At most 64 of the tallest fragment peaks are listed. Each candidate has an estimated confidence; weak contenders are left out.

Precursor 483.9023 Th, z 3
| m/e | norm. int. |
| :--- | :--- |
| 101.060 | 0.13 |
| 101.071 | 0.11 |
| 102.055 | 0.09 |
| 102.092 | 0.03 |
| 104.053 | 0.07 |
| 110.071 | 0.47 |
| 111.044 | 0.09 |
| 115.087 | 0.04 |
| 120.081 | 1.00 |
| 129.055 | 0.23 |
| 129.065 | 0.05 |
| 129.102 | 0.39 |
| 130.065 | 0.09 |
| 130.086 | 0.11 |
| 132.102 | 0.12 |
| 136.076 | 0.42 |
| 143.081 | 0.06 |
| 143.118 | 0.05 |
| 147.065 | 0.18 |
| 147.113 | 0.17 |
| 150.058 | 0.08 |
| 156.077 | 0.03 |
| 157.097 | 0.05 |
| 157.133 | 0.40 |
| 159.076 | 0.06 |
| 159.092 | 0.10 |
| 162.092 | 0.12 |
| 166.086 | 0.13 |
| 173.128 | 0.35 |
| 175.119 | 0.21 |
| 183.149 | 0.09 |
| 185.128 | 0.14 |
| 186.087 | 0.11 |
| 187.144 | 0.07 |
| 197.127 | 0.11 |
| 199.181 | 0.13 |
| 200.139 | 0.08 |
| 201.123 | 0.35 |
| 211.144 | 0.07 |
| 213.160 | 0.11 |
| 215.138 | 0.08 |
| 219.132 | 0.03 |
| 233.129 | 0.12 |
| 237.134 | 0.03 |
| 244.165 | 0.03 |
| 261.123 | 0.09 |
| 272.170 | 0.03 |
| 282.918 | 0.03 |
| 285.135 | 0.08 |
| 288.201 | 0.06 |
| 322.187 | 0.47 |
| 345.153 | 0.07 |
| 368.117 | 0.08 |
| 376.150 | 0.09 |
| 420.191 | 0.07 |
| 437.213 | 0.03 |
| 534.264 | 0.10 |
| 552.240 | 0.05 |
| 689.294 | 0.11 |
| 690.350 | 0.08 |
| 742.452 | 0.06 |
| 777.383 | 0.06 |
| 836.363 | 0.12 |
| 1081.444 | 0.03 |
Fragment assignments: 175.12 = y1+ +R, 322.19 = y2+ +F, 437.21 = y3+ +D, 552.24 = y4+ +D, 689.29 = y5+ +H, 345.15 = y5++, 836.36 = y6+ +F, 1081.44 = y8+ +NM, 185.13 = b2+ +AL, 420.19 = y3-NH3+, 157.13 = a2+, 368.12 = int(HDD), 104.05 = Imm-M, 110.07 = Imm-H, 120.08 = Imm-F
Possible identities:
#1 ALIANMFHDDFR (99%)
Monoisotopic mass: 1448.6871 Da; Share of listed intensity explained: 38%; Bonds covered: 8 of 11; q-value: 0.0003; Neutral mass: 1448.685 Da

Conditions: organism=Drosophila melanogaster. The protease here was trypsin. Data were collected with HCD fragmentation on Q Exactive.